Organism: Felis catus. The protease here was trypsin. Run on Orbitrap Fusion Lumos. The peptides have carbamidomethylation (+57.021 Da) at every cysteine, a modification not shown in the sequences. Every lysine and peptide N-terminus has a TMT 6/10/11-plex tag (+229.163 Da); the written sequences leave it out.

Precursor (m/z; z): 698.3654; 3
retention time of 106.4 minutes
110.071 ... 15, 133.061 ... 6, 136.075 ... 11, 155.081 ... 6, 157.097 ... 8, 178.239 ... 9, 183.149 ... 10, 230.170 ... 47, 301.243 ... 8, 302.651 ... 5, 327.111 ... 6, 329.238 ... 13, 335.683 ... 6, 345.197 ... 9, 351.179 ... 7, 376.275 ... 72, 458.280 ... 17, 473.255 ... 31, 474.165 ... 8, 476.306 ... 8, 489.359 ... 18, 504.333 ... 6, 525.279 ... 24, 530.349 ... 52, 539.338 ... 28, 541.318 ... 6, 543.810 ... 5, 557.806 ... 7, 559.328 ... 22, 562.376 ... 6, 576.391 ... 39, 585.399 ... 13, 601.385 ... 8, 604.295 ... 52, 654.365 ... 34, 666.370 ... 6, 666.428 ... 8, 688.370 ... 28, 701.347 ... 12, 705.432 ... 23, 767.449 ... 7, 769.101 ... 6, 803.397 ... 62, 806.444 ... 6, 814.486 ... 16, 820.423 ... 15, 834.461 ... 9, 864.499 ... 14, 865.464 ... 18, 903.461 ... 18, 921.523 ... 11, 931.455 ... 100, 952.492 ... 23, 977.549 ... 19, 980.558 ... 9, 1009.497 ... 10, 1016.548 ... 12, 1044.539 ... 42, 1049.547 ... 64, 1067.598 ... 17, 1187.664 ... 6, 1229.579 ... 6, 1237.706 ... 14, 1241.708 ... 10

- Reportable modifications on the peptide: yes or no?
  Nope.

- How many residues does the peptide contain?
  Residue count: 15.

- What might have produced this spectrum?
  QDMPPPGGYGPIDYK (0.98)

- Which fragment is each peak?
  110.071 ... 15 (?), 133.061 ... 6 (?), 136.075 ... 11 (Imm-Y), 155.081 ... 6 (?), 157.097 ... 8 (?), 178.239 ... 9 (?), 183.149 ... 10 (?), 230.170 ... 47 (intact tag), 301.243 ... 8 (?), 302.651 ... 5 (?), 327.111 ... 6 (?), 329.238 ... 13 (?), 335.683 ... 6 (?), 345.197 ... 9 (?), 351.179 ... 7 (?), 376.275 ... 72 (y1), 458.280 ... 17 (?), 473.255 ... 31 (b2), 474.165 ... 8 (?), 476.306 ... 8 (?), 489.359 ... 18 (?), 504.333 ... 6 (?), 525.279 ... 24 (?), 530.349 ... 52 (?), 539.338 ... 28 (y2), 541.318 ... 6 (?), 543.810 ... 5 (?), 557.806 ... 7 (?), 559.328 ... 22 (?), 562.376 ... 6 (?), 576.391 ... 39 (?), 585.399 ... 13 (?), 601.385 ... 8 (?), 604.295 ... 52 (b3), 654.365 ... 34 (y3), 666.370 ... 6 (?), 666.428 ... 8 (?), 688.370 ... 28 (?), 701.347 ... 12 (b4), 705.432 ... 23 (?), 767.449 ... 7 (y4), 769.101 ... 6 (?), 803.397 ... 62 (?), 806.444 ... 6 (?), 814.486 ... 16 (?), 820.423 ... 15 (?), 834.461 ... 9 (?), 864.499 ... 14 (y5), 865.464 ... 18 (?), 903.461 ... 18 (?), 921.523 ... 11 (y6), 931.455 ... 100 (?), 952.492 ... 23 (?), 977.549 ... 19 (?), 980.558 ... 9 (?), 1009.497 ... 10 (b8), 1016.548 ... 12 (?), 1044.539 ... 42 (?), 1049.547 ... 64 (?), 1067.598 ... 17 (?), 1187.664 ... 6 (?), 1229.579 ... 6 (b10), 1237.706 ... 14 (?), 1241.708 ... 10 (?)

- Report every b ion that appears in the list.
  b2, b3, b4, b8 and b10.

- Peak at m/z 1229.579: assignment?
  The peak at m/z 1229.579 is b10: the first 10 residues (QDMPPPGGYG), charge 1+.

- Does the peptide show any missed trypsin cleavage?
  Missed sites: 0.